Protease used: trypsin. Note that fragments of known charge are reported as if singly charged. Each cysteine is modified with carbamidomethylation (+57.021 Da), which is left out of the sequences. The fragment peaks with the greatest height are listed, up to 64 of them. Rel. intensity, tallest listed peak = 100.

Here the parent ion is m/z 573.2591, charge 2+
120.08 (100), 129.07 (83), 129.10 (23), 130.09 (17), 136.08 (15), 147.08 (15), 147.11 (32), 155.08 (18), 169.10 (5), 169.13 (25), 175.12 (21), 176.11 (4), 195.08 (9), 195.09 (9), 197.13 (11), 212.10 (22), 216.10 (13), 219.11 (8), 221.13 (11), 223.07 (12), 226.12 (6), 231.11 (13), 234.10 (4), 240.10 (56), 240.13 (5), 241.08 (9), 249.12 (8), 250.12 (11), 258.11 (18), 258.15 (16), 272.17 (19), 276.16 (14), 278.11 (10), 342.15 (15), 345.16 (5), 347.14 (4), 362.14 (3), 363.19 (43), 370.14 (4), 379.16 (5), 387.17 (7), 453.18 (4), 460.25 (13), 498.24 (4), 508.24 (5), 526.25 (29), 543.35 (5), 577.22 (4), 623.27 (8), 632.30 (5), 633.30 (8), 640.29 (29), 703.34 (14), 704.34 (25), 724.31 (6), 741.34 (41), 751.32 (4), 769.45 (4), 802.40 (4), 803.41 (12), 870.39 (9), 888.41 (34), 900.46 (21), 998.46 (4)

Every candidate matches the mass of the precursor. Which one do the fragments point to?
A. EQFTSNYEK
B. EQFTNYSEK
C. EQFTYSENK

Chosen: B (EQFTNYSEK). Matched b and y ion counts: 6 for A, 8 for B and 5 for C.

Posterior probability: 0.99
Peaks accounted for:
immonium F	120.08
y1-H2O+	129.10
y1-NH3+	130.09
immonium Y	136.08
y1+	147.11
TN internal	216.10
FT-CO internal	221.13
FT-H2O internal	231.11
b2-H2O+	240.10
b2-NH3+	241.08
FT internal	249.12
NY-CO internal	250.12
b2+	258.11
y2-H2O+	258.15
y2+	276.16
NY internal	278.11
y3+	363.19
TNY internal	379.16
b3-H2O+	387.17
y4-H2O+	508.24
y4+	526.25
y5-NH3+	623.27
y5+	640.29
y6-NH3+	724.31
y6+	741.34
y7-H2O+	870.39
y7+	888.41
y8-H2O+	998.46